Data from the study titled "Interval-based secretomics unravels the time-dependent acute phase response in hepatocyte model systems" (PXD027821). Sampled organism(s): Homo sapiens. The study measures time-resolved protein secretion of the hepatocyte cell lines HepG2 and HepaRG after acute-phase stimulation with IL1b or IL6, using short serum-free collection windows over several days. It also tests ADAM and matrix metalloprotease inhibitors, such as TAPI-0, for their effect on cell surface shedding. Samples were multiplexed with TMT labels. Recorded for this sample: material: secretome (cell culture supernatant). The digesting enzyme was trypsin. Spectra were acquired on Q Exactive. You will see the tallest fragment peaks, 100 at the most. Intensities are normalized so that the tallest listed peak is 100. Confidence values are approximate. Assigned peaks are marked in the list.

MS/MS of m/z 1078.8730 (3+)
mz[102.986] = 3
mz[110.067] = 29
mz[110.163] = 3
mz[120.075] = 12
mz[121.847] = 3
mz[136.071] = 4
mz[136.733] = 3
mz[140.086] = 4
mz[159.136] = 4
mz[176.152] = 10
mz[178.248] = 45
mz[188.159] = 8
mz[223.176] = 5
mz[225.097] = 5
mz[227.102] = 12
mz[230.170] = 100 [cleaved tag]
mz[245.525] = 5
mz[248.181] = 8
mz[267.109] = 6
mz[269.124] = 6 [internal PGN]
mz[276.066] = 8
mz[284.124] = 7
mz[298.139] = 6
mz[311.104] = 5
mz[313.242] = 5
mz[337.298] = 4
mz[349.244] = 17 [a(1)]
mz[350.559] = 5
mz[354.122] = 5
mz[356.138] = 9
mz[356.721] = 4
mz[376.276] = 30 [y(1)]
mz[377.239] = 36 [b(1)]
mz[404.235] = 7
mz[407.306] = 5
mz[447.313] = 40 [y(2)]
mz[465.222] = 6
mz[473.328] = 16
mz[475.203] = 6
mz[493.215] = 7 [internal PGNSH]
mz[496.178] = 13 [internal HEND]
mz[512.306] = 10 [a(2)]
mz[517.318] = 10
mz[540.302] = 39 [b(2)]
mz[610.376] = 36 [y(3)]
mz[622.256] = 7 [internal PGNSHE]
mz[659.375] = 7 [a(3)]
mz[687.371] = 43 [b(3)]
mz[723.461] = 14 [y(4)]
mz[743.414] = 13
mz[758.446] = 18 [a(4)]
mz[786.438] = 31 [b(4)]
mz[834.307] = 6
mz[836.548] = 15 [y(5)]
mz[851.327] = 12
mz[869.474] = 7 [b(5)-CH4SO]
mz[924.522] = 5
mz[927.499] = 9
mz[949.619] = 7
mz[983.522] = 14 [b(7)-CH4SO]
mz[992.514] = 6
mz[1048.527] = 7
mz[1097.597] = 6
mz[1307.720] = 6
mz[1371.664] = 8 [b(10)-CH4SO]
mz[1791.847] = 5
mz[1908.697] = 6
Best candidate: (+229.16)-FYFVM(+15.99)GGIC(+57.02)DPGNSHENDIILYAK(+229.16) (90%)
Formula: C141[13C]8H222N32[15N]2O42S2; Mass error: +1.2 ppm; Matched intensity: 58%; Bonds covered: 9 of 23; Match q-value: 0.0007; Source protein: Reelin (RELN, P78509); Species: Homo sapiens; Neutral mass: 3233.597 Da; Stretches of unproven order: M5-I19